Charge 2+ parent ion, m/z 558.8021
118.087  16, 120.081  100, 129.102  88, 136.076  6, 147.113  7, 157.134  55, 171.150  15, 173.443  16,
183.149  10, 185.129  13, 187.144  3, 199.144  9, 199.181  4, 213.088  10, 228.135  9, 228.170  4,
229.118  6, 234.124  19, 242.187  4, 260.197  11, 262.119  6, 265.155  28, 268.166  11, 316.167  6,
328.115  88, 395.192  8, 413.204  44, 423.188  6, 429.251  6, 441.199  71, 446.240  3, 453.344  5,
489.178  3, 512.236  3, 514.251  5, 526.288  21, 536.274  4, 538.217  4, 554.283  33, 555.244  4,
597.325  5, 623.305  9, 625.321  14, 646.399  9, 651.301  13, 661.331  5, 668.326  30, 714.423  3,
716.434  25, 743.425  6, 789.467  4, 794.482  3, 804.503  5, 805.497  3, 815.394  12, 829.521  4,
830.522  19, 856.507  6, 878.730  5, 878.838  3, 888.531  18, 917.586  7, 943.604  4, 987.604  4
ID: ALPDDILNFV
Chance of being right: 0.98
Formula: C52H81N11O16
From protein: Semaphorin-6B (SEMA6B, Q9H3T3)
Residues: 390-399
Fragment ions:
120.081 imm(F)
328.115 internal-PDD
441.199 internal-LPDD
157.134 a2
554.283 internal-PDDIL
668.326 internal-PDDILN
265.155 y2
118.087 y1
625.321 b6
185.129 b2
597.325 a6
512.236 b5

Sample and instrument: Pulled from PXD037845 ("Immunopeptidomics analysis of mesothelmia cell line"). Species of origin: Homo sapiens. Sample preparation did not include digestion with a protease. What were the spectra measured on? Orbitrap Fusion.